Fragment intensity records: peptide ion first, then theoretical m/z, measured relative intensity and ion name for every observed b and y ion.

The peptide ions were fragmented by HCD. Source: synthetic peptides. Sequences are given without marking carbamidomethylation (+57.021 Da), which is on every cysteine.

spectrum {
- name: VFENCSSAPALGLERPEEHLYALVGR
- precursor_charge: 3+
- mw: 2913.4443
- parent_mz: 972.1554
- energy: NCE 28
mass=175.119, height=9 <y1>
mass=232.140, height=2 <y2>
mass=247.144, height=37 <b2>
mass=331.209, height=3 <y3>
mass=376.187, height=9 <b3>
mass=490.230, height=7 <b4>
mass=515.330, height=4 <y5>
mass=650.260, height=5 <b5>
mass=678.393, height=5 <y6>
mass=720.391, height=9 <y12 2+>
mass=791.477, height=4 <y7>
mass=841.455, height=5 <y14 2+>
mass=869.965, height=24 <y15 2+>
mass=926.507, height=7 <y16 2+>
mass=928.536, height=8 <y8>
mass=962.026, height=5 <y17 2+>
mass=1010.552, height=100 <y18 2+>
mass=1046.071, height=29 <y19 2+>
mass=1089.587, height=33 <y20 2+>
mass=1133.103, height=42 <y21 2+>
mass=1213.118, height=20 <y22 2+>
mass=1270.140, height=18 <y23 2+>
mass=1283.674, height=9 <y11>
mass=1334.661, height=10 <y24 2+>
}

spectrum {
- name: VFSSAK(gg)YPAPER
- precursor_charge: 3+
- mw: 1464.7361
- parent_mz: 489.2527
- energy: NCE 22
mass=175.119, height=2 <y1>
mass=201.111, height=3 <y3 2+>
mass=247.144, height=27 <b2>
mass=285.156, height=38 <y5 2+>
mass=334.176, height=4 <b3>
mass=366.687, height=5 <y6 2+>
mass=367.695, height=2 <b6 2+>
mass=401.214, height=36 <y3>
mass=449.227, height=5 <b7 2+>
mass=472.251, height=11 <y4>
mass=487.756, height=7 <y7 2+>
mass=492.245, height=3 <b5>
mass=523.275, height=8 <y8 2+>
mass=533.272, height=2 <b9 2+>
mass=566.791, height=8 <y9 2+>
mass=569.304, height=100 <y5>
mass=581.798, height=1 <b10 2+>
mass=610.307, height=61 <y10 2+>
mass=683.841, height=18 <y11 2+>
mass=732.367, height=17 <y6>
mass=734.383, height=7 <b6>
mass=897.446, height=8 <b7>
mass=974.505, height=1 <y7>
}

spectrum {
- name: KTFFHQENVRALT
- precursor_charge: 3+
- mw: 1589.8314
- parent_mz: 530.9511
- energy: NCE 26
mass=120.066, height=11 <y1>
mass=230.150, height=2 <b2>
mass=331.176, height=4 <b5 2+>
mass=395.206, height=13 <b6 2+>
mass=459.727, height=13 <b7 2+>
mass=460.288, height=4 <y4>
mass=465.754, height=9 <y8 2+>
mass=516.749, height=2 <b8 2+>
mass=534.283, height=15 <y9 2+>
mass=559.356, height=2 <y5>
mass=607.817, height=11 <y10 2+>
mass=644.333, height=4 <b10 2+>
mass=661.346, height=13 <b5>
mass=673.399, height=13 <y6>
mass=679.852, height=2 <b11 2+>
mass=681.352, height=32 <y11 2+>
mass=731.875, height=100 <y12 2+>
mass=736.394, height=15 <b12 2+>
mass=802.442, height=17 <y7>
mass=930.500, height=9 <y8>
mass=1067.559, height=2 <y9>
}

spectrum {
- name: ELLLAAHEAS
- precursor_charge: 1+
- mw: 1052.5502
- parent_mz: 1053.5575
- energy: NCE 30
mass=106.050, height=1 <y1>
mass=243.134, height=24 <b2>
mass=306.130, height=3 <y3>
mass=356.218, height=32 <b3>
mass=443.188, height=100 <y4>
mass=469.302, height=15 <b4>
mass=514.226, height=41 <y5>
mass=540.339, height=24 <b5>
mass=585.263, height=30 <y6>
mass=611.376, height=30 <b6>
mass=698.347, height=15 <y7>
mass=748.435, height=52 <b7>
mass=811.431, height=9 <y8>
mass=877.478, height=75 <b8>
mass=924.515, height=2 <y9>
mass=948.515, height=39 <b9>
}

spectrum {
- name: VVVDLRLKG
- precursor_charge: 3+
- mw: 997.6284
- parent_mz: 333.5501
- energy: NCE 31
mass=199.144, height=21 <b2>
mass=204.134, height=4 <y2>
mass=293.705, height=30 <y5 2+>
mass=317.218, height=2 <y3>
mass=351.219, height=9 <y6 2+>
mass=400.753, height=20 <y7 2+>
mass=450.287, height=4 <y8 2+>
mass=473.319, height=8 <y4>
mass=586.404, height=58 <y5>
mass=701.430, height=100 <y6>
mass=800.499, height=20 <y7>
}

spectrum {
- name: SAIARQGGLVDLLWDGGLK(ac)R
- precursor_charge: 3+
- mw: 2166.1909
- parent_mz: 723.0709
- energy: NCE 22
mass=175.119, height=6 <y1>
mass=272.160, height=3 <b3>
mass=345.224, height=7 <y2>
mass=427.746, height=2 <b9 2+>
mass=437.233, height=18 <y7 2+>
mass=458.309, height=3 <y3>
mass=477.280, height=3 <b10 2+>
mass=493.775, height=8 <y8 2+>
mass=515.330, height=8 <y4>
mass=534.793, height=57 <b11 2+>
mass=572.352, height=40 <y5>
mass=591.336, height=65 <b12 2+>
mass=627.357, height=3 <b6>
mass=647.878, height=35 <b13 2+>
mass=657.364, height=3 <y11 2+>
mass=684.379, height=3 <b7>
mass=687.378, height=58 <y6>
mass=713.906, height=7 <y12 2+>
mass=740.917, height=22 <b14 2+>
mass=798.431, height=18 <b15 2+>
mass=826.941, height=7 <b16 2+>
mass=854.484, height=7 <b9>
mass=855.452, height=10 <b17 2+>
mass=873.458, height=100 <y7>
mass=911.994, height=3 <b18 2+>
mass=913.008, height=3 <y16 2+>
mass=948.526, height=9 <y17 2+>
mass=953.553, height=10 <b10>
mass=986.542, height=17 <y8>
mass=997.047, height=3 <b19 2+>
mass=1068.580, height=19 <b11>
mass=1181.664, height=20 <b12>
mass=1214.653, height=3 <y10>
mass=1294.748, height=26 <b13>
}

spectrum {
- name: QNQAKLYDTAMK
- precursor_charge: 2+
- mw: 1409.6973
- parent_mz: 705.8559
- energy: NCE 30
mass=147.113, height=74 <y1>
mass=243.109, height=37 <b2>
mass=278.153, height=79 <y2>
mass=349.190, height=17 <y3>
mass=371.167, height=26 <b3>
mass=442.204, height=17 <b4>
mass=450.238, height=100 <y4>
mass=520.776, height=4 <y9 2+>
mass=565.265, height=42 <y5>
mass=567.283, height=4 <b10 2+>
mass=584.805, height=20 <y10 2+>
mass=641.827, height=34 <y11 2+>
mass=683.383, height=6 <b6>
mass=728.328, height=74 <y6>
mass=841.412, height=98 <y7>
mass=961.474, height=28 <b8>
mass=969.507, height=75 <y8>
mass=1040.544, height=63 <y9>
mass=1133.559, height=15 <b10>
mass=1168.603, height=30 <y10>
mass=1264.599, height=6 <b11>
}

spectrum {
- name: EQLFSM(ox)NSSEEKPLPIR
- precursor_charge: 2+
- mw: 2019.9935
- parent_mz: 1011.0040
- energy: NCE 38
mass=175.119, height=29 <y1>
mass=258.108, height=95 <b2>
mass=371.193, height=19 <b3>
mass=385.256, height=49 <y3>
mass=498.340, height=8 <y4>
mass=595.393, height=100 <y5>
mass=723.488, height=38 <y6>
mass=852.530, height=22 <y7>
mass=981.573, height=15 <y8>
mass=1068.605, height=26 <y9>
mass=1155.637, height=27 <y10>
mass=1269.680, height=34 <y11>
}

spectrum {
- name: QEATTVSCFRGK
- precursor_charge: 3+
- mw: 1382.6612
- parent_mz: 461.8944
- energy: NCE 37
mass=147.113, height=4 <y1>
mass=204.134, height=2 <y2>
mass=258.108, height=2 <b2>
mass=329.146, height=1 <b3>
mass=334.171, height=7 <y5 2+>
mass=360.235, height=4 <y3>
mass=377.687, height=17 <y6 2+>
mass=427.221, height=5 <y7 2+>
mass=477.745, height=5 <y8 2+>
mass=507.304, height=19 <y4>
mass=528.269, height=2 <y9 2+>
mass=667.334, height=29 <y5>
mass=754.366, height=100 <y6>
mass=853.435, height=20 <y7>
mass=954.483, height=10 <y8>
}